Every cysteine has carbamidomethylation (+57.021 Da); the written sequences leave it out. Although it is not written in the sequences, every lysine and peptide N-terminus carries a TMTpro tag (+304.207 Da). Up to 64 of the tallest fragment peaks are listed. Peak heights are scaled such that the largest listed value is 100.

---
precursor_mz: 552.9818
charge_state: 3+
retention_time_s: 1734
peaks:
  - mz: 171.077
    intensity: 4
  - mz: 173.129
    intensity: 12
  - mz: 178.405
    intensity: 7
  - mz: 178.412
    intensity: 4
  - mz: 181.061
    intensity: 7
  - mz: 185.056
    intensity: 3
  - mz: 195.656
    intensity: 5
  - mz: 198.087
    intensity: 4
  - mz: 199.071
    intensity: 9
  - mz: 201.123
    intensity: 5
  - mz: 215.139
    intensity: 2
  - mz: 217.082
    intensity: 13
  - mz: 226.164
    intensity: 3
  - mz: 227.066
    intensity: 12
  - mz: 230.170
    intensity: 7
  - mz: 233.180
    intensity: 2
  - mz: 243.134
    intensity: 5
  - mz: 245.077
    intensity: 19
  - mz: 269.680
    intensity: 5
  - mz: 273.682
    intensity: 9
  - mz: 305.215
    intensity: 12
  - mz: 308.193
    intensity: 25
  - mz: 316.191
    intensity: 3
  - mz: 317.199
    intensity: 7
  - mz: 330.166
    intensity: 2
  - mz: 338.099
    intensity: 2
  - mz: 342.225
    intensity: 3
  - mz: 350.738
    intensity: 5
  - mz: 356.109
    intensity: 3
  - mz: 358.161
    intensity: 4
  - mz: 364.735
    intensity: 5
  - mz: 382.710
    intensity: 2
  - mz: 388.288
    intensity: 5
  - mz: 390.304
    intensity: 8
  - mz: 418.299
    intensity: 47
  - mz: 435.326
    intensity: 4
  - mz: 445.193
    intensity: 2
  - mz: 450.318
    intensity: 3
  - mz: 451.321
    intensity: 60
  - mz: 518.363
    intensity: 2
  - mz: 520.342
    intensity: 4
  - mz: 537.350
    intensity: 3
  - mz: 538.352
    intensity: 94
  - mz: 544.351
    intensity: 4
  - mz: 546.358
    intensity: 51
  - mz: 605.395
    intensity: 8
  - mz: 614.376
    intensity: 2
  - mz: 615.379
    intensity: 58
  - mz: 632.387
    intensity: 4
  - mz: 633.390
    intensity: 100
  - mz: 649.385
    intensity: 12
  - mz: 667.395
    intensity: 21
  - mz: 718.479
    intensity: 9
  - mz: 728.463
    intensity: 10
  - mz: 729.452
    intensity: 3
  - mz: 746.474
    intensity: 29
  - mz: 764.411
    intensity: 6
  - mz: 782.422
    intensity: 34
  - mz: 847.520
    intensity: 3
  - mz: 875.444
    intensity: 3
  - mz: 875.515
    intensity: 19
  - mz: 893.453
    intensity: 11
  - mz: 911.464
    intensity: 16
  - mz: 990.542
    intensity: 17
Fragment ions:
- y1, 451.32
- y1++, 226.16
- y2, 538.35
- y2++, 269.68
- y3, 667.40
- y4, 782.42
- y5, 911.46
- b1, 418.30
- b2, 546.36
- b3, 633.39
- b4, 746.47
- b5, 875.52
- b6, 990.54
- y2-H2O, 520.34
- y3-H2O, 649.39
- y4-H2O, 764.41
- y4-H2O++, 382.71
- y5-H2O, 893.45
- b3-H2O, 615.38
- b4-H2O, 728.46
- b4-NH3, 729.45
- a1, 390.30
- a2, 518.36
- a3, 605.40
- a4, 718.48
- a5, 847.52
- internal-SL-CO, 173.13
- internal-ES-H2O, 199.07
- internal-SL, 201.12
- internal-LE-CO, 215.14
- internal-ES, 217.08
- internal-ED-H2O, 227.07
- internal-LE, 243.13
- internal-ED, 245.08
- internal-SLE, 330.17
- internal-LED, 358.16
- internal-SLED, 445.19
- tag ion, 305.22
Sequences that fit:
1. IQSLEDESK (prob. 99%)
Backbone bonds with an ion: 8 of 8 | Neutral mass: 1655.924 Da

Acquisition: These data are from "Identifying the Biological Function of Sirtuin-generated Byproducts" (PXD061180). The sample was obtained from Homo sapiens. The sample: strain: HCT116; material: cell lysate; extract: soluble fraction after 48-58 °C heat gradient; multiplexed treatments: water control, O-acetyl-ADP-ribose, ADP-ribose, nicotinamide, NAD, AMP (1 mM each). Protease used: trypsin. The peptide ions were fragmented by HCD; the mass spectrometer was Orbitrap Fusion Lumos.